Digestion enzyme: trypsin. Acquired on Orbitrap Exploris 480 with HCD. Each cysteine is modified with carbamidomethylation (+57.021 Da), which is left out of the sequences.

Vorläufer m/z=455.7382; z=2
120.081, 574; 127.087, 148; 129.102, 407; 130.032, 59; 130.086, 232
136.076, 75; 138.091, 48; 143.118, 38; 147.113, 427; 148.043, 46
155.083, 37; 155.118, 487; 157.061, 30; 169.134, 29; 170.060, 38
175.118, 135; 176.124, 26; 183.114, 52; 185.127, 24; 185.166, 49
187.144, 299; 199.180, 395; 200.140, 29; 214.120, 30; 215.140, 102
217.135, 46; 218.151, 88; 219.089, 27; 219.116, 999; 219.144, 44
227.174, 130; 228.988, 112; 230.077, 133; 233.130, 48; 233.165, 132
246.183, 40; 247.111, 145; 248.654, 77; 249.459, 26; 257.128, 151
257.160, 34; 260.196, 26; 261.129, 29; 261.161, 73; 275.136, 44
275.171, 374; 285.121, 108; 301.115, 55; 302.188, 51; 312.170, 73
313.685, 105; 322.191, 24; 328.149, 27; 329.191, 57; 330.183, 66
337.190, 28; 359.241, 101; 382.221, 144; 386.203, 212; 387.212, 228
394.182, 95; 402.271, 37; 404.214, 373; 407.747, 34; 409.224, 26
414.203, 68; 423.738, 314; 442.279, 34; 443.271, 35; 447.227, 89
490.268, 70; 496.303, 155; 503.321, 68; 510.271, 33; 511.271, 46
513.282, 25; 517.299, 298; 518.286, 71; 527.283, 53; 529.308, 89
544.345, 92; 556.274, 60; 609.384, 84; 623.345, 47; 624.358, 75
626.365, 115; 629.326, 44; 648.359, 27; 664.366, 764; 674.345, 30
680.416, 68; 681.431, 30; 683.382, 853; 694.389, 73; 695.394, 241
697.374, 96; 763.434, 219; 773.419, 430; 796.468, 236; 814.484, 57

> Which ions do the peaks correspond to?
y1 +K: 147.113
y2 +A: 218.151
y3 +G: 275.171
y4 +E: 404.214
y5 +I: 517.299
y6 +F: 664.366
y7 +V: 763.434
y7(2+): 382.221
b2 +M[+15.9949]V: 247.111
b3 +F: 394.182
y1-H2O: 129.102
y1-NH3: 130.086
y2-H2O: 200.140
y3-H2O: 257.160
y4-H2O: 386.203
b2-CH4SO: 183.114
b3-CH4SO: 330.183
b6-CH4SO: 629.326
a2: 219.116
prec-CH4SO(2+): 423.738
prec-NH3(2+): 447.227
imm(F): 120.081

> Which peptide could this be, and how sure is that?
M[+15.9949]VFIEGAK
Reliability: very strong, 99%
Alternative assignments: n/a